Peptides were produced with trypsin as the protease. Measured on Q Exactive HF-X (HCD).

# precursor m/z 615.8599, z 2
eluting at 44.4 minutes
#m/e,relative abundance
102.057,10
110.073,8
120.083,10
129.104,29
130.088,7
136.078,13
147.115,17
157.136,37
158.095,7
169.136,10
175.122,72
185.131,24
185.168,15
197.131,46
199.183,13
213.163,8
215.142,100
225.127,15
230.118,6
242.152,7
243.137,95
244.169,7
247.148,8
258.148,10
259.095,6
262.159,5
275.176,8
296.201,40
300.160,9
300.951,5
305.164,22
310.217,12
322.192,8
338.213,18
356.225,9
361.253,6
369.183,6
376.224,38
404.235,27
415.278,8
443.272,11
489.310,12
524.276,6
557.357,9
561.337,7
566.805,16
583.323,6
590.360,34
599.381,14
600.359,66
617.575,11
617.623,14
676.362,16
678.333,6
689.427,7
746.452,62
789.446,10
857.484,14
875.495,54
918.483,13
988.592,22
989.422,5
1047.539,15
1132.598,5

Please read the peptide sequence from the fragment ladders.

Taking the precursor at m/z 615.8599 with its charge of 2+, we get a neutral mass of 1229.705 Da.

We read the y series from the C-terminus, starting from water plus a proton (19.018):
y1 147.115: +128.097 = K
y2 275.176: +128.061 = Q
y3 376.224: +101.048 = T
y4 489.310: +113.086 = L/I
y5 590.360: +101.050 = T
y6 689.427: +99.067 = V
y7 746.452: +57.025 = G
y8 875.495: +129.043 = E
Whole peptide (MH+) minus the last y ion: 355.22 = a stretch of undetermined residues

Reading the b ions from the N-terminus, with a proton (1.007) as the start:
b2 243.137: +242.130 = a gap that fits E + L/I, or K + N (order open)
b3 356.225: +113.088 = L/I

So far the sequence reads (242.130 Da)LEGVTLTQK, with masses in place of the unread parts. Any L could be I.

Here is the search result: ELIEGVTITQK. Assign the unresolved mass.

242.130: EL, 242.127 by calculation
Peptide mass: 1229.687 Da (calculated).

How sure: 99%
Ions assigned: 147.115 = y1 +K, 275.176 = y2 +Q, 376.224 = y3 +T, 489.310 = y4 +I, 590.360 = y5 +T, 689.427 = y6 +V, 746.452 = y7 +G, 875.495 = y8 +E, 243.137 = b2 +EL, 356.225 = b3 +I, 129.104 = y1-H2O, 130.088 = y1-NH3, 258.148 = y2-NH3, 857.484 = y8-H2O, 225.127 = b2-H2O, 338.213 = b3-H2O, 524.276 = b5-H2O, 102.057 = a1, 215.142 = a2, 230.118 = int. TQ, 300.160 = int. IEG